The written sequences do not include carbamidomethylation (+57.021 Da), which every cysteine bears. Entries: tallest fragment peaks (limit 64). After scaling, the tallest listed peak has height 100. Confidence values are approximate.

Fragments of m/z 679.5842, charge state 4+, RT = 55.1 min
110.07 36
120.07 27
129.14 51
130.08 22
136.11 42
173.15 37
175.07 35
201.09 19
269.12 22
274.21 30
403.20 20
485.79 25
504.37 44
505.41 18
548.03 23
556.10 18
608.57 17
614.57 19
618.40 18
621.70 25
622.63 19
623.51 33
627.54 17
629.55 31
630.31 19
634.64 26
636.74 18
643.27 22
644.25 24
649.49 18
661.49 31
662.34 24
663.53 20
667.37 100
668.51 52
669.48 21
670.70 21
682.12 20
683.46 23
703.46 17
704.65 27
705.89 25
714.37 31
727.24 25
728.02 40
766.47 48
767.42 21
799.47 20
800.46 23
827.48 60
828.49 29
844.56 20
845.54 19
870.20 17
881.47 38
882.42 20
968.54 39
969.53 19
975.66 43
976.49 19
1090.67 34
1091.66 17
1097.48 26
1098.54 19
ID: ERDIEALKSSLQTM(ox)ESDVYTEVR
Confidence in the match: 0.99
Modifications: oxidation on M14
Chemical formula: C113H187N31O44S
Intensity explained: 46%
Taxon: Mus musculus
Explained peaks:
667.37 y5
827.48 b7
668.51 y5 13C
766.47 y6
504.37 y4
975.66 b17^2+
136.11 immonium Y
968.54 y8
881.47 y7
175.07 y1
714.37 b6
274.21 y2
828.49 b7 13C
1097.48 y9
643.27 b5
269.12 b2-NH3
767.42 y6 13C
403.20 y3
799.47 a7
882.42 y7 13C
201.09 b3^2+
969.53 y8 13C
1098.54 y9 13C
505.41 y4 13C

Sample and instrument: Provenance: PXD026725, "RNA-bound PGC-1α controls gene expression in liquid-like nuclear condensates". In terms of species, the sample is from Mus musculus. The enzyme used for digestion was trypsin. Expect fragment mass errors of up to 0.5 m/z.